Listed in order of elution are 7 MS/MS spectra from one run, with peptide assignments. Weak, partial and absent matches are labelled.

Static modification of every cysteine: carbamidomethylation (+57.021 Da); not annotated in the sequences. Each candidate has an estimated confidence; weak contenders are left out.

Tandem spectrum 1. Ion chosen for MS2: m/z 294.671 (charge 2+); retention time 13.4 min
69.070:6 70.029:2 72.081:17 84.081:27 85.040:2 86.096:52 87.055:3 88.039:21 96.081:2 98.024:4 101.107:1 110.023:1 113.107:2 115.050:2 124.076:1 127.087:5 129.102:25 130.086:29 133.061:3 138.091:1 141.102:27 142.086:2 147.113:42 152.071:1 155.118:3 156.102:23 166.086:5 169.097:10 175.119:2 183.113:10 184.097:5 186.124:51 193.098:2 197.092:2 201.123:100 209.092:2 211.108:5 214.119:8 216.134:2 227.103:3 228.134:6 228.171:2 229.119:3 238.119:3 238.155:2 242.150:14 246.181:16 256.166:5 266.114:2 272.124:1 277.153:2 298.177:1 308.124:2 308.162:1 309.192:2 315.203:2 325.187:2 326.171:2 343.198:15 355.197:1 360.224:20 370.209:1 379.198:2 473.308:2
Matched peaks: -
Match: not identified

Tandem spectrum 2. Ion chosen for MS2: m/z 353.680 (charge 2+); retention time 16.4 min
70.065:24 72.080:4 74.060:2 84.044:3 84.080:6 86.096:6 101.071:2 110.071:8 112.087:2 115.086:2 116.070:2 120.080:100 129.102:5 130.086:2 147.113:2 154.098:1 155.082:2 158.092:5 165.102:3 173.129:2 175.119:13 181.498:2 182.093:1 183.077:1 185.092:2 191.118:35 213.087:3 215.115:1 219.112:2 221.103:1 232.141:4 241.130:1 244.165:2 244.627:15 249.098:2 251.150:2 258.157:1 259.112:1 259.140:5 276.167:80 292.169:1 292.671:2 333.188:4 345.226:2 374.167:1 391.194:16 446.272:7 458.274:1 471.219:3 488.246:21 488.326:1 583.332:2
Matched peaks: -
Match: no reliable match

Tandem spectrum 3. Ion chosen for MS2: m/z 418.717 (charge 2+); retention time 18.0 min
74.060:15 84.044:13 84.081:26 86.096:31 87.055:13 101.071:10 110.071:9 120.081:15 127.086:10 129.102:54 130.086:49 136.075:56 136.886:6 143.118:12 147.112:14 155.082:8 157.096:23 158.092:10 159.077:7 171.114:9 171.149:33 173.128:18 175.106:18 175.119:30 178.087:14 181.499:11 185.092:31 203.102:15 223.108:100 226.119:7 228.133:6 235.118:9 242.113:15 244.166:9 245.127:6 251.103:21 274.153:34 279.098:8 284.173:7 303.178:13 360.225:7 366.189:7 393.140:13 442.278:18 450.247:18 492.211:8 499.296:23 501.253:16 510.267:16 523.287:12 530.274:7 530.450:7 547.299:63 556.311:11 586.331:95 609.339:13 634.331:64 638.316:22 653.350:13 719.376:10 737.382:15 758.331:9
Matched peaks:
175.119 y1
303.178 y2
450.247 y3
547.299 y4
274.153 y4^2
634.331 y5
203.102 b2
158.092 y1-NH3
530.274 y4-NH3
185.092 b2-H2O
74.060 a1
175.106 a2
84.044 immonium Q-NH3
101.071 immonium Q
120.081 immonium F
Match: TTSPFQR, high
Modified residues: none | Matched intensity: 28% | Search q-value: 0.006 | Source protein: Uncharacterized protein (TGME49_292950, A0A125YMU5) | Organism: Toxoplasma gondii | Stretches of unproven order: none

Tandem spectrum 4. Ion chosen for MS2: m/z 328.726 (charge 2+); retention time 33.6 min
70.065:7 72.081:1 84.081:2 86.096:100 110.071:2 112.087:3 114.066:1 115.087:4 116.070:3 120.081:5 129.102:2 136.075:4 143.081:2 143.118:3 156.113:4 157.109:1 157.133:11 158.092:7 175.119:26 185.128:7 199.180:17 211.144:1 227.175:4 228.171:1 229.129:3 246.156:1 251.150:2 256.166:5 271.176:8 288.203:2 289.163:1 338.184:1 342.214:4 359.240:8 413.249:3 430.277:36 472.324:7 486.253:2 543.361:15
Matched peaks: -
Match: none found

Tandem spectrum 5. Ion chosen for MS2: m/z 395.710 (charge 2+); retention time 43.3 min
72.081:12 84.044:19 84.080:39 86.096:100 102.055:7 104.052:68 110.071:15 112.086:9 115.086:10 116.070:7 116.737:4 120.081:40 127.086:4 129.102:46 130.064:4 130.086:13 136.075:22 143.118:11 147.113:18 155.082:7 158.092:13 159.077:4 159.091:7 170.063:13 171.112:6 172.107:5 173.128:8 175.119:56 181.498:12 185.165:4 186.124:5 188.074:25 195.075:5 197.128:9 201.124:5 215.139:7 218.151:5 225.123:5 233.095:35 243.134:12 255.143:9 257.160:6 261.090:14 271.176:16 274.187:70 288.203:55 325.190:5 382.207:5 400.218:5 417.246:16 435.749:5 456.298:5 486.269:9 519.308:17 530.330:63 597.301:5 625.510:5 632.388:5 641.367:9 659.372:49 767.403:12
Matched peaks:
147.113 y1
218.151 y2
530.330 y5
261.090 b2
129.102 y1-H2O
130.086 y1-NH3
201.124 y2-NH3
257.160 y5-NH3^2
233.095 a2
72.081 immonium V
84.080 immonium K-NH3
104.052 immonium M
Match: [+42.0106]-M[+15.9949]ANVVAK, very low; GISDELR with an M+1 precursor, very low
The fragments do not clearly separate these candidates.

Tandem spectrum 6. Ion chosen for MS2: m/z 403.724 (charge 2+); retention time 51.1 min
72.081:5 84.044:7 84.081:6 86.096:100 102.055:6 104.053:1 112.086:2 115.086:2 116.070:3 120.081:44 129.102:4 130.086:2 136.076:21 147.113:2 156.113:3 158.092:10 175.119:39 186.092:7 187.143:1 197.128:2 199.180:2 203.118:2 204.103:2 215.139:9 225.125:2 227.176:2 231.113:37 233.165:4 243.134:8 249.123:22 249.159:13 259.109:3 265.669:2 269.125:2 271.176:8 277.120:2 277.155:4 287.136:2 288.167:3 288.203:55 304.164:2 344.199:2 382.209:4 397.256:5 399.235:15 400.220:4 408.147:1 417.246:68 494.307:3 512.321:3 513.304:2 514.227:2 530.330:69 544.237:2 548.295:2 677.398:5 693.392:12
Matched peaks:
147.113 y1
417.246 y5
677.398 y7
243.134 b2
129.102 y1-H2O
130.086 y1-NH3
400.220 y5-NH3
225.125 b2-H2O
102.055 a1
215.139 a2
72.081 immonium V
84.044 immonium E-H2O
84.081 immonium K-NH3
86.096 immonium L/I
120.081 immonium F
Match: ELFGGVGK, low

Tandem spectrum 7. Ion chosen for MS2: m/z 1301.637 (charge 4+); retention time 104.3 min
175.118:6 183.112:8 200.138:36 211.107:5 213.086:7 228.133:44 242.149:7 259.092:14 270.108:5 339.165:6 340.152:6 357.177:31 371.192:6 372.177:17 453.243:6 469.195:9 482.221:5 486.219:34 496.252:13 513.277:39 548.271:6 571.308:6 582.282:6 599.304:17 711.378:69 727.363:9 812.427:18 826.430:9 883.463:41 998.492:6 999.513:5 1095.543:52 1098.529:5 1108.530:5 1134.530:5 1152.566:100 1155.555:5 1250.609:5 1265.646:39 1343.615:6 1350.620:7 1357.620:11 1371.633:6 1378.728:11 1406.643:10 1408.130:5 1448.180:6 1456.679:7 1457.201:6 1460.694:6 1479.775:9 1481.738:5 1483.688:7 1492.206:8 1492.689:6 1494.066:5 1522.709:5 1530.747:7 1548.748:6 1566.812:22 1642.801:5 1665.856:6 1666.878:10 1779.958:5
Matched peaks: -
Match: not identified

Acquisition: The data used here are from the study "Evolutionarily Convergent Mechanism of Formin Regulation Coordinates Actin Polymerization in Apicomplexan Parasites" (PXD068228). Sample from Toxoplasma gondii ME49. Experimental condition: strain: ME49; extract: in-gel tryptic digest. Proteolytic enzyme: trypsin. The measurements were made on Orbitrap Eclipse.